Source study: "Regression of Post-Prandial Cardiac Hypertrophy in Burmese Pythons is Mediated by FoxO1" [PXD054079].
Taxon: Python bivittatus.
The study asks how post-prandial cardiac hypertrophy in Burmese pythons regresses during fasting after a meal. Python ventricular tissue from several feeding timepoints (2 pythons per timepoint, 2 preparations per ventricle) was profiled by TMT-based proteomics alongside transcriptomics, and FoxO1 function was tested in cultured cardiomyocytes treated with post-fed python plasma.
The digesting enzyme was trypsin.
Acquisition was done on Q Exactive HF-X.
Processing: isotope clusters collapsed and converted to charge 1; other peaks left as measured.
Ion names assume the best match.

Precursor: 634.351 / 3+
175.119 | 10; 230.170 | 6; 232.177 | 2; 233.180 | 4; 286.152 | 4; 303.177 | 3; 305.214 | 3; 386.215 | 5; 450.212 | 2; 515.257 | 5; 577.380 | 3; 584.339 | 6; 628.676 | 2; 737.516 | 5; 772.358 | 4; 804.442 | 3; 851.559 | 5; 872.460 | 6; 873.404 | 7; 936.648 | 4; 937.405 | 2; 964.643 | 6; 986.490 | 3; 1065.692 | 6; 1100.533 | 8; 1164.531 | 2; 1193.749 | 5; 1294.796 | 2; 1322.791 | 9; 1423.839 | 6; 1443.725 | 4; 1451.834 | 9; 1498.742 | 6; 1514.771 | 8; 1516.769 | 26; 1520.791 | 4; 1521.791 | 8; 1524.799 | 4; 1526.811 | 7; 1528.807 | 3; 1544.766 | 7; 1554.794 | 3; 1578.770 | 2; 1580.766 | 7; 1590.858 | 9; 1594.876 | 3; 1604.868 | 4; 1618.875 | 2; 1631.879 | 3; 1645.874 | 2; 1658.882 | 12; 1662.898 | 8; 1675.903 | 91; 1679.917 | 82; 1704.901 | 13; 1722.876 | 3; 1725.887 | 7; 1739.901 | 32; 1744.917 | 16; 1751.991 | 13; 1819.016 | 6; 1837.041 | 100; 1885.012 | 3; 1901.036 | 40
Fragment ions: 175.119 y1, 303.177 y2, 450.212 y3, 937.405 y7, 1164.531 y9, 737.516 b1, 851.559 b2, 964.643 b3, 1065.692 b4, 1193.749 b5, 1322.791 b6, 1451.834 b7, 286.152 y2-NH3, 386.215 y3-CH4SO, 515.257 y4-CH4SO, 772.358 y6-CH4SO, 873.404 y7-CH4SO, 986.490 y8-CH4SO, 1100.533 y9-CH4SO, 936.648 a3, 1294.796 a6, 1423.839 a7, 628.676 precursor-NH3^3, 1901.036 precursor, 305.214 tag ion
Suggested sequence: [TMTpro]-K[TMTpro]NLTQEEM[Oxidation]QR (0.90)
PTMs: a TMTpro tag on the N-terminus, a TMTpro tag on K1 and oxidation on M8
Calculated monoisotopic mass: 1900.0333 Da
Matched intensity: 23%
Backbone bonds with an ion: 9 of 9
Source protein: Eukaryotic translation initiation factor 3 subunit A (EIF3A, A0A9F2Q4L5)
Position in protein: 308-317
Species: Python bivittatus
Precursor neutral mass: 1900.031 Da